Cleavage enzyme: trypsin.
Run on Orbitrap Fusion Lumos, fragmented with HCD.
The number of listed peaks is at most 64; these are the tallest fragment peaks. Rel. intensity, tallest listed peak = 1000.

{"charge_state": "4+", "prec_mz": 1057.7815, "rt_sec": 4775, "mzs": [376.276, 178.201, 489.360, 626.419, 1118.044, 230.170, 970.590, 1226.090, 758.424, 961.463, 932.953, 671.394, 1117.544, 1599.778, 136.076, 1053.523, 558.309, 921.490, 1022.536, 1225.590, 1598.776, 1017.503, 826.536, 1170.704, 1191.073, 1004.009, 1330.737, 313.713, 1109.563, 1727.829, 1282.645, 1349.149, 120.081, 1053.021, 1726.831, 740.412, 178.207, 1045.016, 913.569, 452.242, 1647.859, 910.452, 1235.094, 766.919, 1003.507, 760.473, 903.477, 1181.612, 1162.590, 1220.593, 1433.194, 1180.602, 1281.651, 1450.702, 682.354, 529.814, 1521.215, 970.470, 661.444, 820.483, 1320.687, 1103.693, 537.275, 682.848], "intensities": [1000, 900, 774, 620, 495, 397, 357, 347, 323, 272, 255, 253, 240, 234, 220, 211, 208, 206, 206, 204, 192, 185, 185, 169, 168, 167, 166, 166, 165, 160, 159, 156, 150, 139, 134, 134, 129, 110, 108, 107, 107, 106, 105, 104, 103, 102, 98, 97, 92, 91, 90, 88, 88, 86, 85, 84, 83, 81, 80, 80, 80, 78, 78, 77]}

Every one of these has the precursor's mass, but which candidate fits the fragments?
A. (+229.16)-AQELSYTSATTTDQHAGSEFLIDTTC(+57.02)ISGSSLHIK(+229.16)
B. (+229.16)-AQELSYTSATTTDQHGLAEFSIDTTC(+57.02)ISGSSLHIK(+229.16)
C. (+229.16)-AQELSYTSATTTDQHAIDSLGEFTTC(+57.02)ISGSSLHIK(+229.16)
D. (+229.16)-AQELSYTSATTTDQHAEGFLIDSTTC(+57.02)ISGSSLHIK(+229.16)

Result: B, (+229.16)-AQELSYTSATTTDQHGLAEFSIDTTC(+57.02)ISGSSLHIK(+229.16). How many b and y ions match? 21 for A, 25 for B, 20 for C and 21 for D.

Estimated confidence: 0.99
Peak assignments:
imm F 120.081
imm Y 136.076
whole tag 230.170
y3 2+ 313.713
y1 376.276
y2 489.360
b3 558.309
y3 626.419
b4 671.394
b5-H2O 740.412
b5 758.424
y12 2+ 766.919
y5 826.536
b6-H2O 903.477
y6 913.569
b6 921.490
y7 970.590
b17 2+ 1017.503
b7 1022.536
b18 2+ 1053.021
p-NH3 4+ 1053.523
b8 1109.563
b19 2+ 1117.544
b19 2+ isotope 1118.044
b9-H2O 1162.590
y9 1170.704
b9 1180.602
b9 isotope 1181.612
b20 2+ 1191.073
b21-H2O 2+ 1225.590
b21-NH3 2+ 1226.090
b10 1281.651
y10 1330.737
b13 1598.776
b13 isotope 1599.778
y13 1647.859
b14 1726.831
b14 isotope 1727.829